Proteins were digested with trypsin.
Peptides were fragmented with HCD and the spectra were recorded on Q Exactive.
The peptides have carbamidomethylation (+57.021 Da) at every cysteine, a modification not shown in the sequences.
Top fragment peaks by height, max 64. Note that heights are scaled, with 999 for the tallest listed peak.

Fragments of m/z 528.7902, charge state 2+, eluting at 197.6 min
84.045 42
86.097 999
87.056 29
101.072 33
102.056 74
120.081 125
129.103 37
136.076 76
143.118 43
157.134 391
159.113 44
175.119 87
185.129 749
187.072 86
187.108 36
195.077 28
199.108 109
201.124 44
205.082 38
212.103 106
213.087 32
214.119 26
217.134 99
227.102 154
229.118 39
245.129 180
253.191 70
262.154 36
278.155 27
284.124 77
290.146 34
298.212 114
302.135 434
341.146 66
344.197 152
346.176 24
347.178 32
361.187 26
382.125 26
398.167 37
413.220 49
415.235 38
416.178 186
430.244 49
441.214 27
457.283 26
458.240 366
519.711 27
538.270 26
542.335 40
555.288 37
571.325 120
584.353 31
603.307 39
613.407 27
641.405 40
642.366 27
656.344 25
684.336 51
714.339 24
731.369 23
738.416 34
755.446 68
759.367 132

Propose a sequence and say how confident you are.
- ALLPFVNPEG (0.99)

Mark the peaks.
Imm-E-H2O at 84.045, Imm-L/I at 86.097, Imm-N at 87.056, Imm-E at 102.056, Imm-F at 120.081, a2 at 157.134, b2 at 185.129, y2-H2O at 187.072, internal PE-CO at 199.108, y2 at 205.082, internal NP at 212.103, internal VN at 214.119, internal PF-CO at 217.134, internal PE at 227.102, internal PF at 245.129, y3-H2O at 284.124, b3 at 298.212, y3 at 302.135, internal NPE at 341.146, internal PFV at 344.197, internal FVN at 361.187, y4-H2O at 398.167, y4 at 416.178, internal LPFV at 457.283, internal PFVN at 458.240, b5 at 542.335, a6 at 613.407, b6 at 641.405, internal PFVNPE at 684.336, b7-NH3 at 738.416, b7 at 755.446, y7 at 759.367